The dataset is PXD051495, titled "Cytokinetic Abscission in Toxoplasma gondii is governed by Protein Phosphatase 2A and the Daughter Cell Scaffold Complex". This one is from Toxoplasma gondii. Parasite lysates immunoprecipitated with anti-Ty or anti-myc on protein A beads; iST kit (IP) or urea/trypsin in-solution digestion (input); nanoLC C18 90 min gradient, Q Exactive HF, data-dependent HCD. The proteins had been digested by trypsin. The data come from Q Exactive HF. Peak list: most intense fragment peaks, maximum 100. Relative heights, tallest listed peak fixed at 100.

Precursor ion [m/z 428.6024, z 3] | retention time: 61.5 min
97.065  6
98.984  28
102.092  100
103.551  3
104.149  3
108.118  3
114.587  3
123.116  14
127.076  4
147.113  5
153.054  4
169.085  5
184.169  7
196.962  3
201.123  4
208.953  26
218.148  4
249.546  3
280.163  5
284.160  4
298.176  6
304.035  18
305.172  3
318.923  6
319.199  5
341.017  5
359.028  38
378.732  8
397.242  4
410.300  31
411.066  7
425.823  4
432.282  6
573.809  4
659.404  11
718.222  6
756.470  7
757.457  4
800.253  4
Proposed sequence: LTTVLPGAVLTAK
Estimated confidence: good, 90%
Alternative assignments: -
Formula: C59H106N14O17
Explained intensity: 15%
Backbone bonds with an ion: 6 of 12
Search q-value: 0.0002
Measured neutral mass: 1282.785 Da
Order not fixed by the main ion series: L1-L5, G7-V9
Interpreted peaks: y7 (659.404), y8 2+ (378.732), y8 (756.470), y4 (432.282), b3-H2O (298.176), y1 (147.113), y3 (319.199), y2-NH3 (201.123), y2 (218.148), b4-H2O (397.242)